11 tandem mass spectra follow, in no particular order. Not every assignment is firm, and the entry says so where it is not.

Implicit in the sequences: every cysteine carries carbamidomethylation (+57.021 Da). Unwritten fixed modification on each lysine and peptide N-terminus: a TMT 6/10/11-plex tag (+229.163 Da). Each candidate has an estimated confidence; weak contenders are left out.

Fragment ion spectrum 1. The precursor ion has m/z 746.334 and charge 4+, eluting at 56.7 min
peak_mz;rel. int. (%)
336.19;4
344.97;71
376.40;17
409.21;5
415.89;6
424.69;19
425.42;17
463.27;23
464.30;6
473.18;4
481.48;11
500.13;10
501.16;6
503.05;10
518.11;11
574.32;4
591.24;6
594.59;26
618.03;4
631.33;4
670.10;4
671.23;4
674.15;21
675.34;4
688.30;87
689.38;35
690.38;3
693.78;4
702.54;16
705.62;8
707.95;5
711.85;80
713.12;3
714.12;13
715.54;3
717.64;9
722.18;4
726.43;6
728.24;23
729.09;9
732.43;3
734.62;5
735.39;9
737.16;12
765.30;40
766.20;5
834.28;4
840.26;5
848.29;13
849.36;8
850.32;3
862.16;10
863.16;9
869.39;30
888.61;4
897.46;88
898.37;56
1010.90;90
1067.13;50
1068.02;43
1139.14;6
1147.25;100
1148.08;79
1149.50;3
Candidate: CDGERDCPDGSDEAPEICPQSK at M+2
Match confidence: fairly confident
Mods: only the fixed ones
Elemental formula: C113[13C]8H192N32[15N]2O47S3
Explained intensity: 52%
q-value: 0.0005
From protein: Prolow-density lipoprotein receptor-related protein 1 (Lrp1, Q91ZX7)
Protein positions: 48-69
Residues the ladder does not order: C1-E13, P15-E16
Explained peaks: [(344.97, "y_4²⁺"), (376.40, "y_1"), (424.69, "y_5²⁺ or b_5²⁺"), (463.27, "y_2"), (464.30, "y_2 M+1"), (481.48, "y_6²⁺ or b_6²⁺"), (574.32, "y_3-NH3"), (591.24, "y_3"), (594.59, "y_8²⁺"), (688.30, "y_4"), (689.38, "y_4 M+1"), (848.29, "y_5"), (849.36, "y_5 M+1"), (862.16, "b_13²⁺"), (897.46, "b_14²⁺"), (1010.90, "b_16²⁺"), (1067.13, "b_17²⁺"), (1147.25, "b_18²⁺")]

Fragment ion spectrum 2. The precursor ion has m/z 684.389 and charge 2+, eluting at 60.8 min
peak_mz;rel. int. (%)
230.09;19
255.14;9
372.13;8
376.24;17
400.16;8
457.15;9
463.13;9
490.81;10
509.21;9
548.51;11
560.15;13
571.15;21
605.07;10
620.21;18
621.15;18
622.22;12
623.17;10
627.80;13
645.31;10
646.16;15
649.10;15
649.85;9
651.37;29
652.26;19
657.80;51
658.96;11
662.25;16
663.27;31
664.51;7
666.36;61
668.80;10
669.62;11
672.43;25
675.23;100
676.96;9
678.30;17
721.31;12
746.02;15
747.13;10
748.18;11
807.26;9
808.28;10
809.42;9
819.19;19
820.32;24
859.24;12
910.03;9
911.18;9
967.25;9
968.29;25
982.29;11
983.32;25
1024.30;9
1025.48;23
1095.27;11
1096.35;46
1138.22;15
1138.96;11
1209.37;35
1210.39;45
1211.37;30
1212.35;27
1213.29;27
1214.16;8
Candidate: GLGYAQYLPR at M+1
Match confidence: leaning
Explained peaks: [(255.14, "y_2-NH3"), (400.16, "b_2"), (457.15, "b_3"), (548.51, "y_4"), (620.21, "b_4"), (675.23, "precursor-H2O²⁺")]

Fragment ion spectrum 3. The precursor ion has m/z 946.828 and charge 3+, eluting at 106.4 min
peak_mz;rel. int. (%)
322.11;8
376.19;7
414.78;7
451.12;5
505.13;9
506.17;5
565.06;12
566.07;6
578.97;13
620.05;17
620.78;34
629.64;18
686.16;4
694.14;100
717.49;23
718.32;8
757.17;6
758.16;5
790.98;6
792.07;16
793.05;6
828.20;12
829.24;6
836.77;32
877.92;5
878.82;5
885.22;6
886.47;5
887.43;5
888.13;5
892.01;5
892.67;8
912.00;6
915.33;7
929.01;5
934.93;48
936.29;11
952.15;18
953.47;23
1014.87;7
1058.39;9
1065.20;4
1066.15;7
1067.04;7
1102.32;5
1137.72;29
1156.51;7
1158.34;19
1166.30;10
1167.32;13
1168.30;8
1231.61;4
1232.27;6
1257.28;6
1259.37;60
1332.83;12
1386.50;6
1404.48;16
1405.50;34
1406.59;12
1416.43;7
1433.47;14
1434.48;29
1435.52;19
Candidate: LDEVAASQLTFPAVTLCNLNEFR at M+1
Match confidence: leaning
Runners-up: LDEVAASQLTFPAVTLCN(+0.98)LNEFR (doubtful); LDEVAASQLTFPAVTLCNLN(+0.98)EFR (doubtful)
Deamidation and a 13C precursor both add about 1 Da.
From protein: Acid-sensing ion channel 1 (Asic1, Q6NXK8)
Protein positions: 77-99
Explained peaks (top candidate): [(451.12, "y_3"), (565.06, "y_4"), (566.07, "y_4 M+1"), (686.16, "b_4"), (694.14, "b_11-H2O²⁺"), (717.49, "y_12²⁺"), (757.17, "b_5"), (792.07, "y_6"), (793.05, "y_6 M+1"), (828.20, "b_6"), (829.24, "b_6 M+1"), (836.77, "b_14²⁺"), (877.92, "b_15-H2O²⁺"), (915.33, "b_7"), (934.93, "b_16-H2O²⁺ or b_16-NH3²⁺"), (952.15, "y_7"), (1065.20, "y_8"), (1156.51, "b_9"), (1166.30, "y_9"), (1386.50, "b_11-H2O"), (1404.48, "b_11"), (1416.43, "y_12-NH3"), (1433.47, "y_12")]

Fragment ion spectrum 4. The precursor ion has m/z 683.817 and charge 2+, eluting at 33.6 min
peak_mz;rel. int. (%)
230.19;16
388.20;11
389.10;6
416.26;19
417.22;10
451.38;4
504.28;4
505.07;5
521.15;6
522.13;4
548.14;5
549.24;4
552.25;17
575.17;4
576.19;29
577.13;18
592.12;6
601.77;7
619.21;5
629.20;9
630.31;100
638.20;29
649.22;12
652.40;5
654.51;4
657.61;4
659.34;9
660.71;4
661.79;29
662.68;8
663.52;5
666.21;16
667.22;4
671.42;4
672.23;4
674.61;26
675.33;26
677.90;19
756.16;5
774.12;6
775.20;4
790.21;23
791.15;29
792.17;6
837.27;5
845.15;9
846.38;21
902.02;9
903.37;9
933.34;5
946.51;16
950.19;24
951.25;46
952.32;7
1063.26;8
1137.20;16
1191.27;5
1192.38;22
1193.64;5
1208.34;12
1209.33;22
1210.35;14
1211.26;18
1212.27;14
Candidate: WCPTAGCER at M+1
Match confidence: confident
Mods: only the fixed ones
Elemental formula: C54[13C]4H89N16[15N]O17S2
Explained intensity: 19%
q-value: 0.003
From protein: Ankyrin repeat and IBR domain-containing protein 1 (Ankib1, Q6ZPS6)
Protein positions: 422-430
Residues the ladder does not order: P3-T4, G6-E8
Explained peaks: [(388.20, "a_1"), (416.26, "b_1"), (521.15, "y_4"), (548.14, "a_2"), (575.17, "y_5-NH3"), (576.19, "b_2"), (592.12, "y_5"), (756.16, "b_4-H2O"), (774.12, "b_4"), (775.20, "b_4 M+1"), (790.21, "y_7"), (845.15, "b_5"), (933.34, "y_8-NH3"), (950.19, "y_8"), (1191.27, "b_8")]

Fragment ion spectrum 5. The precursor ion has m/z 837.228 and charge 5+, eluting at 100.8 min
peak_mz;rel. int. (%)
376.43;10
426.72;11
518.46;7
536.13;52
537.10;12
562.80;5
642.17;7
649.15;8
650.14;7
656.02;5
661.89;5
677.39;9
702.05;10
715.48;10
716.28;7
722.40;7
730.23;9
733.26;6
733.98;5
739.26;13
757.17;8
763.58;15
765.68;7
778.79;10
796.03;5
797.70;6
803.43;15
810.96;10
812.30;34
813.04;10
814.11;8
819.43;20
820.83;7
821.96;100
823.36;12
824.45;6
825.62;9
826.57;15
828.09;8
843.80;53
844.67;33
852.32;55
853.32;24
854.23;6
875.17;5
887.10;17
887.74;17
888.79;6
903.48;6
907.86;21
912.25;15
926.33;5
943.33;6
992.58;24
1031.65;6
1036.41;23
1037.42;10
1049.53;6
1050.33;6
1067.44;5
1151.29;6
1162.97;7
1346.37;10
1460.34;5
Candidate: APMPLLPSPPPPEPESSEDPISPPEPQDLSSSICK at M+1
Match confidence: fairly confident
Mods: only the fixed ones
Elemental formula: C179[13C]8H296N40[15N]2O61S2
Explained intensity: 34%
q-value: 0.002
From protein: Methyl-CpG-binding protein 2 (Mecp2, Q9Z2D6)
Protein positions: 378-412
Residues the ladder does not order: A1-L5, P7-S8, P9-D19, P20-S22, P23-S30, C34-K35
Explained peaks: [(426.72, "b_6²⁺"), (536.13, "y_2"), (537.10, "y_2 M+1"), (649.15, "y_3"), (739.26, "b_5"), (823.36, "y_5"), (824.45, "y_5 M+1"), (843.80, "y_13²⁺"), (852.32, "b_6"), (853.32, "b_6 M+1"), (992.58, "y_16²⁺"), (1036.41, "b_8"), (1037.42, "b_8 M+1")]

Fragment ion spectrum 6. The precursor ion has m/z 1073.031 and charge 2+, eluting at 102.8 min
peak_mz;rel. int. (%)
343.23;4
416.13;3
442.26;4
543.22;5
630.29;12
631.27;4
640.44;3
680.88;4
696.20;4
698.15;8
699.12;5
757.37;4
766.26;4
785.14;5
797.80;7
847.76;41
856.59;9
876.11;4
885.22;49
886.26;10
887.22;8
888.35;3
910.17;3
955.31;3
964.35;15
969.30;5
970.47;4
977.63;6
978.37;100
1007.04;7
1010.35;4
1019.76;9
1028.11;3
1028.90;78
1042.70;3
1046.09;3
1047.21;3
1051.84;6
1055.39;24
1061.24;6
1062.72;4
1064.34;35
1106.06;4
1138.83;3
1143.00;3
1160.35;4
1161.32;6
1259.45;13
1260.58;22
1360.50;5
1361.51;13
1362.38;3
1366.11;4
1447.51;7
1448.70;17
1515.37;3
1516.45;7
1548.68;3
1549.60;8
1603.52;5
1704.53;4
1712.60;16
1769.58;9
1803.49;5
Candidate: LVTSPCCIVTSTYGWTA
Match confidence: fairly confident
Mods: only the fixed ones
Elemental formula: C92[13C]4H150N21[15N]O29S2
Explained intensity: 18%
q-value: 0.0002
From protein: Heat shock protein HSP 90-alpha (Hsp90aa1, P07901)
Protein positions: 593-609
Residues the ladder does not order: P5-I8, Y13-A17
Explained peaks: [(343.23, "b_1"), (416.13, "y_4-H2O"), (442.26, "b_2"), (543.22, "b_3"), (630.29, "b_4"), (631.27, "b_4 M+1"), (698.15, "y_6"), (699.12, "y_6 M+1"), (785.14, "y_7"), (1064.34, "precursor-H2O²⁺"), (1160.35, "b_8"), (1259.45, "b_9"), (1360.50, "b_10"), (1447.51, "b_11"), (1515.37, "y_13"), (1548.68, "b_12")]

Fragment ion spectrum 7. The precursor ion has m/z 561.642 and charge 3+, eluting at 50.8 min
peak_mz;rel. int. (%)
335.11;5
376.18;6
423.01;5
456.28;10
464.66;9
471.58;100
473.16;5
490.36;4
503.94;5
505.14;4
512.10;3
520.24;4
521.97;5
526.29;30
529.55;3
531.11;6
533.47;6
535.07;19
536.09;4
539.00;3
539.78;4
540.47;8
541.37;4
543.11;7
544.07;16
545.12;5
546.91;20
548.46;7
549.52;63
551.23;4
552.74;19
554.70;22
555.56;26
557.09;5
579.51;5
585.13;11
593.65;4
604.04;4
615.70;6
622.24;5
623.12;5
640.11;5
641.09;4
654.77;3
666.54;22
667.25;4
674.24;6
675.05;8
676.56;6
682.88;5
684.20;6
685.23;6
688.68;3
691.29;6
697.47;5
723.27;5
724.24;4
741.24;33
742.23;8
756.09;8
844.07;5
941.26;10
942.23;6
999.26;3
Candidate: LLPSTPCVLHCR at M+1
Match confidence: confident
Mods: only the fixed ones
Elemental formula: C70[13C]4H125N20[15N]O19S2
Explained intensity: 43%
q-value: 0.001
From protein: AP-4 complex subunit epsilon-1 (Ap4e1, Q80V94)
Protein positions: 1079-1090
Residues the ladder does not order: L1-L2, P3-T5, P6-C7, L9-H10, C11-R12
Explained peaks: [(335.11, "y_2"), (456.28, "b_2"), (471.58, "y_7²⁺"), (540.47, "b_8-H2O²⁺"), (549.52, "b_8²⁺"), (555.56, "precursor-H2O³⁺"), (585.13, "y_4"), (684.20, "y_5"), (741.24, "b_5"), (742.23, "b_5 M+1"), (941.26, "y_7"), (942.23, "y_7 M+1")]

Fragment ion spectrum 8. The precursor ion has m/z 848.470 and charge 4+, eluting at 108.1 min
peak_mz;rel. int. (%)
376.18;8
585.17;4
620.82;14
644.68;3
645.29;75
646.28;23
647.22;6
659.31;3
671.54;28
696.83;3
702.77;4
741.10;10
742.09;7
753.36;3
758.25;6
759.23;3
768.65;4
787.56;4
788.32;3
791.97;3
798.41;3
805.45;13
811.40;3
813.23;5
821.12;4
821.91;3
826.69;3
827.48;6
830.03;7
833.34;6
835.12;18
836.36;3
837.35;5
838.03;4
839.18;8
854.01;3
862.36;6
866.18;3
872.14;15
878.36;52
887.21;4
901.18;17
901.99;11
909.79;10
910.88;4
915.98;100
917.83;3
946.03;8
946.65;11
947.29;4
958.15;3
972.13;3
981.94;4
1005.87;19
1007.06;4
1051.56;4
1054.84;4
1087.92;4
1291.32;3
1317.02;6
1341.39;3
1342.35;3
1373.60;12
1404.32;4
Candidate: AELVVIEDAATPREPAPLN(+0.98)GSAAELPATK at M+1
Match confidence: fairly confident
Mods: deamidation on N19
Elemental formula: C144[13C]8H251N35[15N]2O49
Explained intensity: 32%
From protein: Paralemmin-1 (Palm, Q9Z0P4)
Protein positions: 325-353
Residues the ladder does not order: A1-A10, P12-E14, P15-A16, P17-L18, N19-E24, P26-T28
Explained peaks: [(376.18, "y_1"), (620.82, "b_10²⁺"), (645.29, "y_4"), (646.28, "y_4 M+1"), (671.54, "b_11²⁺"), (741.10, "y_20³⁺ or b_5"), (758.25, "y_5"), (759.23, "y_5 M+1"), (862.36, "b_14²⁺"), (946.65, "b_16²⁺"), (1051.56, "b_18²⁺"), (1373.60, "b_25²⁺")]

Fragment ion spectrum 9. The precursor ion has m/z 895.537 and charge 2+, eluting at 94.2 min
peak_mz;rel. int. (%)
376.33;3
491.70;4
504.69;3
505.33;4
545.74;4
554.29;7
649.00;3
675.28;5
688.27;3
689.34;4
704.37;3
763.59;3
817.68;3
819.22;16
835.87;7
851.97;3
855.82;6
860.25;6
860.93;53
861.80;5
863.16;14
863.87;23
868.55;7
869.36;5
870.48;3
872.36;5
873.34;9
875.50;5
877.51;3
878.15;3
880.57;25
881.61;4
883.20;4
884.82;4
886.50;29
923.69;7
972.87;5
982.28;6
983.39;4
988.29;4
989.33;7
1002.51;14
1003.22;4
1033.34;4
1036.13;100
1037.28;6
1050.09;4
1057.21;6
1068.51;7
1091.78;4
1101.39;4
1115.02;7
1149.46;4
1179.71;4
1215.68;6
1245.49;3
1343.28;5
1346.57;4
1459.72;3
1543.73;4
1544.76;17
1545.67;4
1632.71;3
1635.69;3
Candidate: TLTSGSLVLLTLDAR at M+1
Match confidence: doubtful
Explained peaks: [(688.27, "y_6"), (689.34, "b_5"), (1543.73, "b_13")]

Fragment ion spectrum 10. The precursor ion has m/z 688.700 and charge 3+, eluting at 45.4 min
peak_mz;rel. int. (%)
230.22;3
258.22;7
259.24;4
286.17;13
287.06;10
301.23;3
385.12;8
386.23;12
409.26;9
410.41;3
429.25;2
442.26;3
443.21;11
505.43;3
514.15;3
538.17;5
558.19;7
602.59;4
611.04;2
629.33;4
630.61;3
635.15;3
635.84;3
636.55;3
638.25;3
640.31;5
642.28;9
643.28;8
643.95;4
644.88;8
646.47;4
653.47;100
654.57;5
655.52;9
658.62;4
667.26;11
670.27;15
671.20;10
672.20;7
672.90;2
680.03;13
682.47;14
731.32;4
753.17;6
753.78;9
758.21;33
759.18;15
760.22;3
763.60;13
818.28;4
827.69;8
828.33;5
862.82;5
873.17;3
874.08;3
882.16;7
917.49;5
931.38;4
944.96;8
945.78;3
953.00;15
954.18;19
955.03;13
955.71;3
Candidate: AQEAEPPKSEESFR at M+1
Match confidence: confident
Mods: only the fixed ones
Elemental formula: C84[13C]8H145N21[15N]2O30
Explained intensity: 46%
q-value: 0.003
From protein: Protein unc-13 homolog A (Unc13a, Q4KUS2)
Protein positions: 426-439
Residues the ladder does not order: P6-K8, S12-F13
Explained peaks: [(301.23, "b_1"), (409.26, "y_3"), (410.41, "y_3 M+1"), (429.25, "b_2"), (538.17, "y_4"), (558.19, "b_3"), (629.33, "b_4"), (653.47, "y_9²⁺"), (655.52, "b_8²⁺"), (667.26, "y_5"), (682.47, "precursor-H2O³⁺"), (753.78, "y_11²⁺"), (758.21, "b_5"), (759.18, "b_5 M+1"), (763.60, "b_10²⁺"), (882.16, "y_13²⁺"), (944.96, "b_13²⁺")]

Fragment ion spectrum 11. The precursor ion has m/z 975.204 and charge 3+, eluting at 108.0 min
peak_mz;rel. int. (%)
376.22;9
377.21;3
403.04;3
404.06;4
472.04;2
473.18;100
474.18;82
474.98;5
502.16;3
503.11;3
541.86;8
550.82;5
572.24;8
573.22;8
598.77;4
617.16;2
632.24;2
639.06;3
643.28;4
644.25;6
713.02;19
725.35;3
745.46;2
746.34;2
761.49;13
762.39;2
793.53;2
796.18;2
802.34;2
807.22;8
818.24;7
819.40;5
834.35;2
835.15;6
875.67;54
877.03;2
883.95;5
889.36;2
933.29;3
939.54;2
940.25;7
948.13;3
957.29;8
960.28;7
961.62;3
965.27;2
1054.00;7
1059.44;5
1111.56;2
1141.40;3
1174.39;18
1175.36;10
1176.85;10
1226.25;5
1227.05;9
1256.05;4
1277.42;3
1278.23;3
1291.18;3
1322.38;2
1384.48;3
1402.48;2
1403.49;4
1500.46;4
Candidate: no reliable match

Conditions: Sample source (organism): Mus musculus. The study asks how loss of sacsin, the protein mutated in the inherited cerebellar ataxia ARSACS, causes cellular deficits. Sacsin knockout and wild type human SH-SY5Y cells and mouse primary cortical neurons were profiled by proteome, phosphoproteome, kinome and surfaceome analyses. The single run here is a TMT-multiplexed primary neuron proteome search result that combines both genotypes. Digestion was done with trypsin. Fragmentation type: CID. Expect fragment mass errors of up to 0.5 m/z.